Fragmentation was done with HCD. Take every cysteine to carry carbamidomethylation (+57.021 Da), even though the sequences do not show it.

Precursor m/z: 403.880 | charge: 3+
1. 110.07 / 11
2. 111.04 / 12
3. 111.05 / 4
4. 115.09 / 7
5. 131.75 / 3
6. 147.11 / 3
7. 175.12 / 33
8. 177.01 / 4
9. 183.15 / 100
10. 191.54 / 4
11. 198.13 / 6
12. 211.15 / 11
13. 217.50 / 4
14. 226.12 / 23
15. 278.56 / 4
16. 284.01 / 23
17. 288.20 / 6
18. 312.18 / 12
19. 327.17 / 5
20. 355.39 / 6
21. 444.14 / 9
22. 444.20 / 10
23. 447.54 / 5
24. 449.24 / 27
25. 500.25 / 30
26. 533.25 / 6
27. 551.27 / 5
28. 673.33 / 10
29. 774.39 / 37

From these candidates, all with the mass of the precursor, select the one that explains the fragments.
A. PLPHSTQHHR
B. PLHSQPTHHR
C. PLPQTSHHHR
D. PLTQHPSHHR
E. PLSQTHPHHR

The answer is PLPQTSHHHR, option C. The matched b and y ions number 5 for A, 5 for B, 7 for C, 5 for D and 5 for E.

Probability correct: 90%
Fragment assignments: 183.15 a2, 774.39 y6, 175.12 y1, 500.25 y8^2+, 449.24 y3, 226.12 internal PQ, 312.18 y2, 211.15 b2, 110.07 immonium H, 673.33 y5, 198.13 internal PQ-28, 327.17 internal PQT